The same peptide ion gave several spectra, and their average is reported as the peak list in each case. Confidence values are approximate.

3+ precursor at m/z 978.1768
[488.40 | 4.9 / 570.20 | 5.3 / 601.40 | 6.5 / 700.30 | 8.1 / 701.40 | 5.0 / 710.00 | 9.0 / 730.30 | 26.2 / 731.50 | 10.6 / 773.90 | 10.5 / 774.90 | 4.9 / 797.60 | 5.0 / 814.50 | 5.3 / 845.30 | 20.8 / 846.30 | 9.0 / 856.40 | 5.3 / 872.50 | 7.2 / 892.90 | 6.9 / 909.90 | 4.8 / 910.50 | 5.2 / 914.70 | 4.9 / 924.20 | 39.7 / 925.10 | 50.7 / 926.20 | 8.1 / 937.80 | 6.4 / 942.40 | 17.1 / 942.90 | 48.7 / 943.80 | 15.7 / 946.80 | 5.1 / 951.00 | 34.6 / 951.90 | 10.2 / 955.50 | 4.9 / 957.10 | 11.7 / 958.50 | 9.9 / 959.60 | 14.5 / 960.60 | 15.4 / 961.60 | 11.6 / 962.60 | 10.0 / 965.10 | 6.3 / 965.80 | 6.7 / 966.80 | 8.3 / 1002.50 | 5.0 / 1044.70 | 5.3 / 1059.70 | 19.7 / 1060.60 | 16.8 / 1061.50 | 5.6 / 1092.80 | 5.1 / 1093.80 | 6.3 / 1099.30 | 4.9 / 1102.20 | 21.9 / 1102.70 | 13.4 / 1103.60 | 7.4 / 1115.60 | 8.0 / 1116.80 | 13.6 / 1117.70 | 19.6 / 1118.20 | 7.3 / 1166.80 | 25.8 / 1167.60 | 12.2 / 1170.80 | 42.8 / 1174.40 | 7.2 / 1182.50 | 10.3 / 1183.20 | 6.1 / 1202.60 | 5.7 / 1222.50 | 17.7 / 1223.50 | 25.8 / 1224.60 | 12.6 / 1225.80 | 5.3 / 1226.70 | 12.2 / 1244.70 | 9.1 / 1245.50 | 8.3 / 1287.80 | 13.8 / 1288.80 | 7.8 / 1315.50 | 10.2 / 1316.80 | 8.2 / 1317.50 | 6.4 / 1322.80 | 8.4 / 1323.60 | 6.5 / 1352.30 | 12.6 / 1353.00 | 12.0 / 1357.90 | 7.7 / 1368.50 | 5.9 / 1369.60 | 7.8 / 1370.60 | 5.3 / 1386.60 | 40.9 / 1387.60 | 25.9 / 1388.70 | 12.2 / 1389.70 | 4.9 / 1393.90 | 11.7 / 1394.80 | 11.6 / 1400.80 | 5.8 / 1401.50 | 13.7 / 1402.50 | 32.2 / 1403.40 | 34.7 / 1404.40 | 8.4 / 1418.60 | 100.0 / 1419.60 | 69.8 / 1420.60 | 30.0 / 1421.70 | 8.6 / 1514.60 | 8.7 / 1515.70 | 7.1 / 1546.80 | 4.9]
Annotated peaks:
* 570.20 = y6
* 730.30 = y7 +C[Carbamidomethyl]
* 845.30 = y8 +D
* 958.50 = y9 +L
* 1222.50 = y11 +YT
* 1418.60 = y13 +PV
* 710.00 = y13++
* 1546.80 = y14 +K
* 773.90 = y14++
* 1166.80 = y22++
* 1287.80 = y24++ +EI
* 1352.30 = y25++ +E
* 1402.50 = y26++ +T
* 700.30 = b6
* 1002.50 = b9 +NGM
* 1115.60 = b10 +I
* 1315.50 = b12 +EA
* 1386.60 = b13 +A
* 1514.60 = b14 +K
* 1044.70 = b19++
* 1102.20 = b20++ +D
* 1182.50 = b21++ +C[Carbamidomethyl]
* 1322.80 = b24++ +PLA
* 957.10 = y18-H2O++
* 1369.60 = b13-NH3
* 1393.90 = b26++ or y26-H2O++
* 846.30 = y8 isotope
* 1370.60 = b13-NH3 isotope
* 1387.60 = b13 isotope
* 1419.60 = y13 isotope
* 1515.70 = b14 isotope
Leading candidate: KTEEIVNGMIEAAKPVYTLDC[Carbamidomethyl]PLAAAK
Match confidence: secure, 99%
Could also be: none
Intensity explained: 40%
Protein match: Alanine--tRNA ligase, cytoplasmic (Aars1, P50475)
Residues: 651-677
Species: Rattus norvegicus

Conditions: Organism: Rattus norvegicus. The method of fragmentation was CID. MS2 resolution: low (0.5 m/z tolerance).